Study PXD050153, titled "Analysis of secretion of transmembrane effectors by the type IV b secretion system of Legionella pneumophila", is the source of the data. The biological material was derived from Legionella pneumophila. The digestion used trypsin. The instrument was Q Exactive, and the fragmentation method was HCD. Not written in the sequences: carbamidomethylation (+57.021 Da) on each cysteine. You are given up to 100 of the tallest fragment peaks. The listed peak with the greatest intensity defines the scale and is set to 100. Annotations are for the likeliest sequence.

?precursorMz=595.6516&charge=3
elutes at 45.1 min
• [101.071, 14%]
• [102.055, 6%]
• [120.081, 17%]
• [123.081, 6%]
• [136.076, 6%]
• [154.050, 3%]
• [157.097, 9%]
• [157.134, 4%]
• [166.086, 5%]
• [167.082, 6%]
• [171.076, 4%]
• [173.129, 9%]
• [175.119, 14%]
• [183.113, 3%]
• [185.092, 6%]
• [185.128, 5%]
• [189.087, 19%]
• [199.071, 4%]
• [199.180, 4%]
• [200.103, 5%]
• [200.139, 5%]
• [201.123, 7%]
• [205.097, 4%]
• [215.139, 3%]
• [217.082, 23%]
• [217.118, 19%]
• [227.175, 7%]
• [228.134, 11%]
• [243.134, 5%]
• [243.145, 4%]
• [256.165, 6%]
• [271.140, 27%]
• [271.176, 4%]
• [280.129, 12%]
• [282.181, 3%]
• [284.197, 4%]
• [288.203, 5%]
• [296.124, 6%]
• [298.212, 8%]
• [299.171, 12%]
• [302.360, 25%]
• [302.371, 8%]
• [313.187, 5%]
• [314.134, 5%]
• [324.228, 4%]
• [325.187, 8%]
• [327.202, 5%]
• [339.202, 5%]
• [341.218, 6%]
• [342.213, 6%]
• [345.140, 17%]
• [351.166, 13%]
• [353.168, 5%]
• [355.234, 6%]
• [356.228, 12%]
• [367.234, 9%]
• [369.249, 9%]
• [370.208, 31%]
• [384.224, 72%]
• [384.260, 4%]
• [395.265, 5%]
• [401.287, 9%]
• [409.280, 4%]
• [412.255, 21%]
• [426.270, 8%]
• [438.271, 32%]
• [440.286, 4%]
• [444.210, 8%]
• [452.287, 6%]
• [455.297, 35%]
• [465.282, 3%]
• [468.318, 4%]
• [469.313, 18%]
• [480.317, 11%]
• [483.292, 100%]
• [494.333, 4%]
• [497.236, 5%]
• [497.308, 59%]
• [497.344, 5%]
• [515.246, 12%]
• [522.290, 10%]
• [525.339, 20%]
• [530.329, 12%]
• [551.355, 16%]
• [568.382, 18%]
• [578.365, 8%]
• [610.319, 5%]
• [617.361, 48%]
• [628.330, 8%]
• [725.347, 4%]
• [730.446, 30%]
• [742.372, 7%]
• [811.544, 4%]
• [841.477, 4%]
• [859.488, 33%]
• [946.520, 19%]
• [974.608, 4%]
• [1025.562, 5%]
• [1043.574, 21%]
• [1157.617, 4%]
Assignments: 175.12 = y1, 288.20 = y2, 401.29 = y3, 530.33 = y4, 617.36 = y5, 730.45 = y6, 859.49 = y7, 946.52 = y8, 1043.57 = y9, 522.29 = y9++, 1157.62 = y10, 217.08 = b2, 345.14 = b3, 444.21 = b4, 515.25 = b5, 628.33 = b6, 742.37 = b7, 271.18 = y2-NH3, 384.26 = y3-NH3, 841.48 = y7-H2O, 1025.56 = y9-H2O, 199.07 = b2-H2O, 497.24 = b5-H2O, 610.32 = b6-H2O, 725.35 = b7-NH3, 189.09 = a2, 284.20 = int. VAL, 296.12 = int. PSE-H2O, 299.17 = int. QVA, 314.13 = int. PSE, 325.19 = int. LNP, 412.26 = int. QVAL, 101.07 = imm(Q), 102.06 = imm(E)
Peptide call: SEQVALNPSEISELIR, probability 99%
Modified residues: none
Formula: C76H129N21O28
Calculated mass: 1783.9316 Da
Explained intensity: 34%
Source protein: ATP synthase subunit alpha 2 (atpA2, Q5ZR99)
Location: 2-17
Taxon: Legionella pneumophila
Measured neutral mass: 1783.933 Da
Order not fixed by the main ion series: S1-E2